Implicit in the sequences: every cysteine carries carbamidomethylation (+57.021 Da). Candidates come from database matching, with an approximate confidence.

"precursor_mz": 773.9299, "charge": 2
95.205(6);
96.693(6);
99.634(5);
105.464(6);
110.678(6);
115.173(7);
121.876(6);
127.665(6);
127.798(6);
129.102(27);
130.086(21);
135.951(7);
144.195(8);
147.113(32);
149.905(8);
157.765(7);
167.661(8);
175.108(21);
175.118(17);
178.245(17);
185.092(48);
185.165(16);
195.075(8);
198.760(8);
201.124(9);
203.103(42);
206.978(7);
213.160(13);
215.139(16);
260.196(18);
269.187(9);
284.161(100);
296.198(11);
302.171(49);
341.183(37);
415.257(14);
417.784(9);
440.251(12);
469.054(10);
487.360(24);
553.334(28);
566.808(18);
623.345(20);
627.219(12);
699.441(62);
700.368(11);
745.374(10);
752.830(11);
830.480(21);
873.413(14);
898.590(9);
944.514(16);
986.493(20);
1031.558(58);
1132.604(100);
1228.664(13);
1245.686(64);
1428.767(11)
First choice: TTVLTSNMPDKVLK (very strong)
PTMs: none
Molecular formula: C67H119N17O22S
Mass error: +1.0 ppm
Intensity explained: 77%
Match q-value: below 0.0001
Residues the ladder does not order: P9-D10, K11-V12
Peak assignments:
m/z 129.102: y1-H2O
m/z 130.086: y1-NH3
m/z 147.113: y1
m/z 175.108: a2
m/z 185.092: b2-H2O
m/z 185.165: int. VL-CO
m/z 201.124: int. TV
m/z 203.103: b2
m/z 213.160: int. VL
m/z 215.139: int. LT
m/z 260.196: y2
m/z 284.161: b3-H2O
m/z 302.171: b3
m/z 341.183: int. PDK
m/z 415.257: b4
m/z 440.251: int. PDKV
m/z 487.360: y4
m/z 553.334: int. PDKVL
m/z 566.808: y10 2+
m/z 623.345: y11 2+
m/z 699.441: y6
m/z 830.480: y7
m/z 944.514: y8
m/z 1031.558: y9
m/z 1132.604: y10
m/z 1228.664: y11-NH3
m/z 1245.686: y11
m/z 1428.767: y13-NH3

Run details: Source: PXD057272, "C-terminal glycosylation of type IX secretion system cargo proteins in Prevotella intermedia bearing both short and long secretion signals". The biological material was derived from Prevotella intermedia ATCC 25611 = DSM 20706. The sample: strain: ATCC 25611; medium: brain-heart infusion and tryptic soy broth with hemin, vitamin K and cysteine; time: 24 h growth. The sample was digested using trypsin. Note that the instrument was Orbitrap Fusion Lumos.